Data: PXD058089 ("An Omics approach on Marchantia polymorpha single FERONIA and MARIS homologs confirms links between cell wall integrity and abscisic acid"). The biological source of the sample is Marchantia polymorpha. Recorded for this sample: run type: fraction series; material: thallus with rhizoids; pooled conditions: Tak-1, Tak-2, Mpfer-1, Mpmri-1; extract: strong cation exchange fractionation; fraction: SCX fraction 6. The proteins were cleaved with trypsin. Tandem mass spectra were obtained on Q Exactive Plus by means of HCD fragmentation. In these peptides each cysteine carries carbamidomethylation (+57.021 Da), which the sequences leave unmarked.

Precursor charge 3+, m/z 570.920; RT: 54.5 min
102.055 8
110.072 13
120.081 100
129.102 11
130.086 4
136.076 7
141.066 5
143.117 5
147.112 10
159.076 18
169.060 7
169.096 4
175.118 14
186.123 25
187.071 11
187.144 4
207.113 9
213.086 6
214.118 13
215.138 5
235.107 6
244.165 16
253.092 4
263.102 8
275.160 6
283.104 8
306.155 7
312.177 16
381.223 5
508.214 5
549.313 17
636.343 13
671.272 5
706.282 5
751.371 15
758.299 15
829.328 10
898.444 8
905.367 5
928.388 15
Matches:
1) DATM[Oxidation]GSSFFDSPAHPK	0.99
Elemental formula: C74H107N19O26S
Bonds covered: 8 of 15
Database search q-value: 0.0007
Precursor neutral mass: 1709.738 Da
Peak identities:
  110.072 imm. H
  120.081 imm. F
  129.102 y(1)-H2O
  130.086 y(1)-NH3
  147.112 y(1)
  159.076 a(2)
  169.060 b(2)-H2O
  169.096 internal PA
  187.071 b(2)
  207.113 internal SF-CO
  235.107 internal SF
  244.165 y(2)
  263.102 internal FD
  275.160 y(5)^2
  306.155 internal PAH
  381.223 y(3)
  549.313 y(5)
  636.343 y(6)
  751.371 y(7)
  898.444 y(8)